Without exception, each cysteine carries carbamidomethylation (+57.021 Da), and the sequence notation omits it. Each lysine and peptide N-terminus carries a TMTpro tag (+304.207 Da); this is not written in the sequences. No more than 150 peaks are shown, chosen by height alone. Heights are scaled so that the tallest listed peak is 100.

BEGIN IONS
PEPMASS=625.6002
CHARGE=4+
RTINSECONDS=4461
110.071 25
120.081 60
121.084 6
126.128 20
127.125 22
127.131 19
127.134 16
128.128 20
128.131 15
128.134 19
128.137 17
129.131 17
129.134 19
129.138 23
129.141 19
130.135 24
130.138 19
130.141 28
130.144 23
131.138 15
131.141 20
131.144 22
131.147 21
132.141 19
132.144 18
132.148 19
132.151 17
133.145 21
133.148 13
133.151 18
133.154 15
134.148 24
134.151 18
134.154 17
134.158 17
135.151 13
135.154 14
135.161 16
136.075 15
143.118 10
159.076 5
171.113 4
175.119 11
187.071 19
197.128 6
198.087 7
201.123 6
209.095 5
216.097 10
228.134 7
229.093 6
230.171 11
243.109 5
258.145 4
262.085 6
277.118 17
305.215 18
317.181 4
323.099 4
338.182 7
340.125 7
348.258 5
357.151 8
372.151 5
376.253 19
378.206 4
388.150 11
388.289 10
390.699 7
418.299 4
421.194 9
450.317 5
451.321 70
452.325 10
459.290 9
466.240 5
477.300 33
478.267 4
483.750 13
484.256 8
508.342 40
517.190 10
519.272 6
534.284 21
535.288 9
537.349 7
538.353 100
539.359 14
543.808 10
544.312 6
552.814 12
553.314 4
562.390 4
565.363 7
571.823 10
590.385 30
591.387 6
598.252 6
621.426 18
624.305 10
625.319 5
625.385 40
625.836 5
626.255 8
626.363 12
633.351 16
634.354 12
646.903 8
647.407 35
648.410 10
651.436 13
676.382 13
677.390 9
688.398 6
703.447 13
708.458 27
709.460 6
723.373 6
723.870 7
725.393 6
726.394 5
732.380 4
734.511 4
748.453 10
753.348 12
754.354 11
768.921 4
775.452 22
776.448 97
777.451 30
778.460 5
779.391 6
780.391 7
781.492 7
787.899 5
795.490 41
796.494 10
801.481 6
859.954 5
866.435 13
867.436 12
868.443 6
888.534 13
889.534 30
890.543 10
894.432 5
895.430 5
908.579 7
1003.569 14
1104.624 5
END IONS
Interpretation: ATLGELNTMNNQLSGLSK
P(correct): 99%
Calculated mass: 2498.3660 Da
Matched intensity: 65%
Protein: Isoform 2 of TOM1-like protein 1 (TOM1L1, O75674-2)
Precursor neutral mass: 2498.372 Da
What each peak is: y1 +K at 451.321, y2 +S at 538.353, y3 +L at 651.436, y4 +G at 708.458, y5 +S at 795.490, y6 +L at 908.579, b1 +A at 376.253, b2 +T at 477.300, b3 +L at 590.385, b4 +G at 647.407, b5 +E at 776.448, b6 +L at 889.534, b7 +N at 1003.569, b8 +T at 1104.624, b2-18 at 459.290, a1 at 348.258, a3 at 562.390, a5 at 748.453, int(LG-28) at 143.118, int(GE-28) at 159.076, int(LG) at 171.113, int(GE) at 187.071, int(NT-18) at 198.087, int(LS) at 201.123, int(NT) at 216.097, int(LN) at 228.134, int(NN) at 229.093, int(NQ) at 243.109, int(LSG) at 258.145, int(NNQ) at 357.151, tag ion at 305.215, reporter at 126.128, reporter at 127.125, reporter at 127.131, reporter at 127.134, reporter at 128.128, reporter at 128.131, reporter at 128.134, reporter at 128.137, reporter at 129.131, reporter at 129.134, reporter at 129.138, reporter at 129.141, reporter at 130.135, reporter at 130.138, reporter at 130.141, reporter at 130.144, reporter at 131.138, reporter at 131.141, reporter at 131.144, reporter at 131.147, reporter at 132.141, reporter at 132.144, reporter at 132.148, reporter at 132.151, reporter at 133.145, reporter at 133.148, reporter at 133.151, reporter at 133.154, reporter at 134.148, reporter at 134.151, reporter at 134.154, reporter at 134.158, reporter at 135.151, reporter at 135.154, reporter at 135.161, y1 13C at 452.325, y2 13C at 539.359, b3 13C at 591.387, b4 13C at 648.410, y4 13C at 709.460, b5 13C at 777.451, b5 13C2 at 778.460, y5 13C at 796.494, b6 13C at 890.543
Further peaks fit a co-eluting peptide: NDVM(ox)NLLESAGFSR, charge 3, m/z 624.99; its peaks: y1 at 175.119, y4 at 466.240, b2 at 534.284, b3 at 633.351, b4 at 780.391, y8 at 866.435, b5 at 894.432

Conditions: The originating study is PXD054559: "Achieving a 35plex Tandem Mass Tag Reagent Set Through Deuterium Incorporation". Biological source: Homo sapiens. Sample details: material: cells. The proteins had been digested by trypsin. The peptide ions were fragmented by HCD.